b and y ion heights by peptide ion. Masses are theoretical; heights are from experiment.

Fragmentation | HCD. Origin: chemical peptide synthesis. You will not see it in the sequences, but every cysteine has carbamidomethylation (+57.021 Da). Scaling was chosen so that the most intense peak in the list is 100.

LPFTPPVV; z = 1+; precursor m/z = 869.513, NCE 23
[314.207,1] y3+,
[411.260,100] y4+,
[459.260,8] b4+,
[512.308,12] y5+,
[556.313,3] b5+,
[659.376,1] y6+,
[752.434,8] b7+,
[756.429,3] y7+

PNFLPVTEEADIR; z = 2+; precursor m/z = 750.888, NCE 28
[175.119,4] y1+,
[212.103,39] b2+,
[288.203,26] y2+,
[359.171,88] b3+,
[472.255,31] b4+,
[474.267,3] y4+,
[515.264,6] y9++,
[569.308,2] b5+,
[571.806,1] y10++,
[603.310,2] y5+,
[668.377,1] b6+,
[732.352,3] y6+,
[833.400,7] y7+,
[932.468,3] y8+,
[1029.521,100] y9+,
[1142.605,9] y10+,
[1213.573,2] b11+,
[1289.674,7] y11+,
[1403.717,1] y12+

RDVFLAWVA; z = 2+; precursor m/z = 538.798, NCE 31
[189.123,18] y2+,
[316.182,2] b5++,
[351.700,2] b6++,
[371.204,1] b3+,
[444.740,3] b7++,
[518.272,6] b4+,
[631.356,18] b5+,
[702.393,100] b6+,
[888.473,89] b7+,
[987.541,2] b8+

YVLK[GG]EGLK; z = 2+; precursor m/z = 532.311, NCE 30
[147.113,7] y1+,
[263.139,29] b2+,
[317.218,7] y3+,
[376.223,1] b3+,
[401.245,13] y6++,
[446.261,13] y4+,
[450.779,4] y7++,
[688.399,25] y5+,
[801.483,100] y6+,
[900.551,15] y7+,
[917.509,1] b7+

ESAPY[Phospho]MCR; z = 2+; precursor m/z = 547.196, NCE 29
[217.082,1] b2+,
[335.150,1] y2+,
[403.640,100] y5++,
[439.158,14] y6++,
[466.190,3] y3+,
[709.220,4] y4+,
[806.273,26] y5+,
[877.310,3] y6+

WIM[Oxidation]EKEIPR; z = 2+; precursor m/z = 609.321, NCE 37
[175.119,11] y1+,
[272.172,100] y2+,
[300.171,11] b2+,
[321.700,4] y5++,
[385.256,21] y3+,
[447.206,4] b3+,
[459.739,19] y7++,
[514.298,28] y4+,
[516.281,10] y8++,
[642.393,29] y5+,
[771.436,28] y6+,
[918.471,19] y7+,
[1031.555,3] y8+

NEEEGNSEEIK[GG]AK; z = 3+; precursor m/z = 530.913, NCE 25
[147.113,12] y1+,
[218.150,28] y2+,
[230.648,3] y3++,
[244.093,46] b2+,
[287.190,9] y4++,
[351.711,3] y5++,
[373.135,10] b3+,
[459.748,12] y7++,
[460.288,64] y3+,
[502.178,11] b4+,
[516.770,3] y8++,
[545.280,14] y9++,
[559.199,6] b5+,
[573.372,70] y4+,
[609.802,25] y10++,
[673.242,16] b6+,
[674.323,46] y11++,
[687.294,2] b11++,
[702.414,100] y5+,
[738.844,13] y12++,
[760.274,19] b7+,
[831.457,24] y6+,
[889.317,8] b8+,
[918.489,15] y7+,
[1018.360,12] b9+,
[1089.553,4] y9+

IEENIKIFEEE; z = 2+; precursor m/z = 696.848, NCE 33
[148.060,89] y1+,
[243.134,100] b2+,
[372.177,18] b3+,
[486.219,24] b4+,
[599.304,20] b5+,
[727.398,23] b6+,
[794.393,42] y6+,
[840.483,25] b7+,
[907.477,15] y7+,
[987.551,14] b8+,
[1021.520,20] y8+,
[1116.594,17] b9+,
[1150.563,42] y9+,
[1279.605,18] y10+

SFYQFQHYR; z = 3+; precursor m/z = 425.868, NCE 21
[175.119,1] y1+,
[235.108,11] b2+,
[338.182,3] y2+,
[375.688,4] y5++,
[439.717,8] y6++,
[475.241,4] y3+,
[521.249,100] y7++,
[594.783,8] y8++,
[603.300,3] y4+,
[750.368,12] y5+,
[878.427,1] y6+

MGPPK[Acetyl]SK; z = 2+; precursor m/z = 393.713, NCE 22
[189.069,15] b2+,
[234.145,1] y2+,
[286.122,4] b3+,
[299.682,100] y5++,
[328.192,9] y6++,
[404.250,1] y3+,
[501.303,19] y4+,
[598.356,32] y5+,
[655.377,53] y6+